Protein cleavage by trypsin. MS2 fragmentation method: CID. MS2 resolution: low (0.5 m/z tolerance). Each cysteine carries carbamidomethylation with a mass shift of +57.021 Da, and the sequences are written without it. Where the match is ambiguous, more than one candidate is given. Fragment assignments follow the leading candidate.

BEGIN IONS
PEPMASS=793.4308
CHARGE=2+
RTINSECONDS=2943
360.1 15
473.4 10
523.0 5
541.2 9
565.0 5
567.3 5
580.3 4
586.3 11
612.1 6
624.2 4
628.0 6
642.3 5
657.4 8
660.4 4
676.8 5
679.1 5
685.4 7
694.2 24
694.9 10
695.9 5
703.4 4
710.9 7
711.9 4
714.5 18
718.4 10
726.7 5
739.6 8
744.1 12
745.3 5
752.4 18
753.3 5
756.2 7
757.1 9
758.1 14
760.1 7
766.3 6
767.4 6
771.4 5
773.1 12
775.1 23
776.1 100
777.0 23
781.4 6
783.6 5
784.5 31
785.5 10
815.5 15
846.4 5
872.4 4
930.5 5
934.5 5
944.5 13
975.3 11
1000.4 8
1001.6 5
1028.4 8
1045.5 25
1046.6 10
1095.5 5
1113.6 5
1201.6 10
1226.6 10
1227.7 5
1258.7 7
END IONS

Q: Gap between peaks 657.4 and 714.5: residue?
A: The residue mass of glycine (G) is 57.0, which matches the gap of 57.1.

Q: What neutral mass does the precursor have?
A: In daltons, 1584.847, from (m/z − 1.00728) × 2.

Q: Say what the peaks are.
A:
360.1,y3
473.4,y4
586.3,y5
657.4,y6
714.5,y7
815.5,y8
944.5,y9
1045.5,y10
1201.6,y12
1258.7,y13
744.1,y15(2+)
541.2,b6
642.3,b7
771.4,b8
872.4,b9
1000.4,b11
1113.6,b12
1226.6,b13
1028.4,y10-17
624.2,b7-18
1095.5,b12-18
784.5,precursor-18(2+)
1001.6,b11 isotope
1046.6,y10 isotope
1227.7,b13 isotope

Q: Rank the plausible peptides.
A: VVEGGVTETGALLGQR
Probability correct: 0.99
Runners-up: -

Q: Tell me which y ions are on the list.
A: y3, y4, y5, y6, y7, y8, y9, y10, y12, y13 and y15.

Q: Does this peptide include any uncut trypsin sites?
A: No missed sites.

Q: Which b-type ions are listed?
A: b6, b7, b8, b9, b11, b12 and b13.

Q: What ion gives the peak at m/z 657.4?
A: m/z 657.4 is identified as y6, representing the last 6 residues (ALLGQR), charge 1+.